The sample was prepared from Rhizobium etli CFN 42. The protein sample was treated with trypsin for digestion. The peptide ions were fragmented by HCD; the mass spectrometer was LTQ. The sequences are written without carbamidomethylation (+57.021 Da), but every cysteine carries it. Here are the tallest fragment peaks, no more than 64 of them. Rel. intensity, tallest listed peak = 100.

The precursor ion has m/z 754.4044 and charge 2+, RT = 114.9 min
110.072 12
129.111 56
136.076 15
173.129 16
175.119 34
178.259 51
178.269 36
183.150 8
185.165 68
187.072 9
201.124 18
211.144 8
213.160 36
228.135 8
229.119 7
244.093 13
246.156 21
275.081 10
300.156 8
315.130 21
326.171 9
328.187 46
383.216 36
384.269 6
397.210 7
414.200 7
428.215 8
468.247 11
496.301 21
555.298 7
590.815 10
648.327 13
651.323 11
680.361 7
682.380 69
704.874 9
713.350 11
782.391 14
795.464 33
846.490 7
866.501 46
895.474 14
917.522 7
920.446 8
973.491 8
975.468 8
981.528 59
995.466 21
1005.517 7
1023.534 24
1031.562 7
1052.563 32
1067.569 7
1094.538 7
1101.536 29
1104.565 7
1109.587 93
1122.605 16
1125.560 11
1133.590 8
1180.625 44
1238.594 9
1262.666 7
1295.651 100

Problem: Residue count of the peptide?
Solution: It has 14 residues.

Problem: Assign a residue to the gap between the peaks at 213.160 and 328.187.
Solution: The gap amounts to 115.027; the matching residue is aspartate (D) at residue mass 115.027.

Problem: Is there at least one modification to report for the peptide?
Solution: No modification to report.

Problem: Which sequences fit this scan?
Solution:
1. VLDAGADAIWIHAR (99%)

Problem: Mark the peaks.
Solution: {"110.072": "imm. H", "175.119": "y1", "185.165": "a2", "187.072": "int(DA)", "201.124": "int(LD-28)", "213.160": "b2", "229.119": "int(LD)", "244.093": "int(DAG)", "246.156": "y2", "300.156": "int(LDA)", "315.130": "int(DAGA)", "328.187": "b3", "383.216": "y3", "496.301": "y4", "555.298": "y10(2+)", "590.815": "y11(2+)", "648.327": "y12(2+)", "682.380": "y5", "704.874": "y13(2+)", "713.350": "b8", "795.464": "y6", "866.501": "y7", "981.528": "y8", "1052.563": "y9", "1109.587": "y10", "1180.625": "y11", "1262.666": "b12", "1295.651": "y12"}

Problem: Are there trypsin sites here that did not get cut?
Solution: There are none.

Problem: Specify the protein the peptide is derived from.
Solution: tRNA-dihydrouridine(20/20a) synthase (dusA, Q2K743), residues 143 to 156.